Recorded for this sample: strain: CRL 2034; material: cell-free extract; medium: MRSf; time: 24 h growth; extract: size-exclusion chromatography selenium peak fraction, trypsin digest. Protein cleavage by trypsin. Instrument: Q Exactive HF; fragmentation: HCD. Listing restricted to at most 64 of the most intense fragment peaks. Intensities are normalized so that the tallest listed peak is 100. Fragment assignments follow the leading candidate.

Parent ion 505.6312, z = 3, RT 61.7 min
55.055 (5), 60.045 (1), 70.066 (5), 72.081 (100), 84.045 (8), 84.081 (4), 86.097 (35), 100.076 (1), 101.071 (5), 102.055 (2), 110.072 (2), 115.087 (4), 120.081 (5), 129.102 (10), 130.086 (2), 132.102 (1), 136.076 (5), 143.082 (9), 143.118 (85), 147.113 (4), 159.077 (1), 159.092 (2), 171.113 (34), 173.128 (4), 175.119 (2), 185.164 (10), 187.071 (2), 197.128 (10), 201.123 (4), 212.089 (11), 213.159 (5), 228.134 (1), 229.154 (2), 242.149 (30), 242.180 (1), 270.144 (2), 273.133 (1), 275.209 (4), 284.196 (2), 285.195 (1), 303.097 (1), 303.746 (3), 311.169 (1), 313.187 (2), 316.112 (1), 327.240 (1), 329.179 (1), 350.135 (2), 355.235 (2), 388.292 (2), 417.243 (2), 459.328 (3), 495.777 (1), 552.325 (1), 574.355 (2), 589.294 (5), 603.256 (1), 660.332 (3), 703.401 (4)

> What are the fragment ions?
y1 +K at 147.113; y2 +K at 275.209; y3 +L at 388.292; y4 +A at 459.328; y5 +D at 574.355; y6 +E at 703.401; y9++ +SSI at 495.777; b2 +AV at 171.113; b3 +A at 242.149; b4 +A at 313.187; y1-H2O at 129.102; y1-NH3 at 130.086; a2 at 143.118; internal AA-CO at 115.087; internal AA at 143.082; internal DA-CO at 159.077; internal LS-CO at 173.128; internal VL-CO at 185.164; internal DA at 187.071; internal LS at 201.123; internal VL at 213.159; internal AVL at 284.196; internal EDA at 316.112; internal AAVL at 355.235; S immonium at 60.045; V immonium at 72.081; E-H2O immonium at 84.045; K-NH3 immonium at 84.081; L/I immonium at 86.097; E immonium at 102.055

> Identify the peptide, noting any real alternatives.
AVAAVLSSIEDALKK
Match probability: 99%